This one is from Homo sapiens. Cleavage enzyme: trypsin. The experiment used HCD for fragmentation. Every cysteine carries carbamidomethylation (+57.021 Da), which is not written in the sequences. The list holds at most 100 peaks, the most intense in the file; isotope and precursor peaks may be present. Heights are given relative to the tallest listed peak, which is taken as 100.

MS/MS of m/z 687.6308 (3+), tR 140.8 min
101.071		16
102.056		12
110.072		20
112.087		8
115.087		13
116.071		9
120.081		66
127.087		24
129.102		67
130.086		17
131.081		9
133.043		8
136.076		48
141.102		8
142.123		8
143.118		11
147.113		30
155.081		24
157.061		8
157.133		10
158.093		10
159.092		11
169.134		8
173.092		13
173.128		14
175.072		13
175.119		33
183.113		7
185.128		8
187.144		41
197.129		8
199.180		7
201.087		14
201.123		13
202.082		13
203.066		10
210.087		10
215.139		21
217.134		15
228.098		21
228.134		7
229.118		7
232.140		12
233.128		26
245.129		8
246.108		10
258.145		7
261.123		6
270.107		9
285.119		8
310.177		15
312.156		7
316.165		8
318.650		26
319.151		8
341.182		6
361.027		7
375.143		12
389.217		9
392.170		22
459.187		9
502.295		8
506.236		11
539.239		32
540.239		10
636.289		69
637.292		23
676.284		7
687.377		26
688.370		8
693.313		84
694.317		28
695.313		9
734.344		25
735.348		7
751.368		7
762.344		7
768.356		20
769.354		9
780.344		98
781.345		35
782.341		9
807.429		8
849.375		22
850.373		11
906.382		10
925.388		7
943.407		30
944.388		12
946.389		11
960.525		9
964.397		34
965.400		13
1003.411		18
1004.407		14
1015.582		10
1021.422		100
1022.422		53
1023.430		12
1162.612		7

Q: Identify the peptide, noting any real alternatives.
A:
1) DSFRLDDDGPYSGPFCGR	99%

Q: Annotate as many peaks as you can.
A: {"175.119": "y1", "232.140": "y2", "392.170": "y3", "539.239": "y4", "636.289": "y5", "318.650": "y5++", "693.313": "y6", "780.344": "y7", "943.407": "y8", "203.066": "b2", "506.236": "b4", "734.344": "b6", "849.375": "b7", "964.397": "b8", "1021.422": "b9", "158.093": "y1-NH3", "375.143": "y3-NH3", "676.284": "y6-NH3", "925.388": "y8-H2O", "946.389": "b8-H2O", "1003.411": "b9-H2O", "175.072": "a2", "127.087": "internal GP-CO", "155.081": "internal GP", "201.123": "internal LD-CO", "217.134": "internal PF-CO", "229.118": "internal LD", "233.128": "internal PY-CO", "245.129": "internal PF", "261.123": "internal PY", "270.107": "internal DGP", "112.087": "imm(R-NH3)", "120.081": "imm(F)", "133.043": "imm(C(cam))", "136.076": "imm(Y)", "319.151": "y5++ 13C", "540.239": "y4 13C", "637.292": "y5 13C", "694.317": "y6 13C", "735.348": "b6 13C", "781.345": "y7 13C", "850.373": "b7 13C", "965.400": "b8 13C", "1004.407": "b9-H2O 13C", "1022.422": "b9 13C", "1023.430": "b9 13C2"}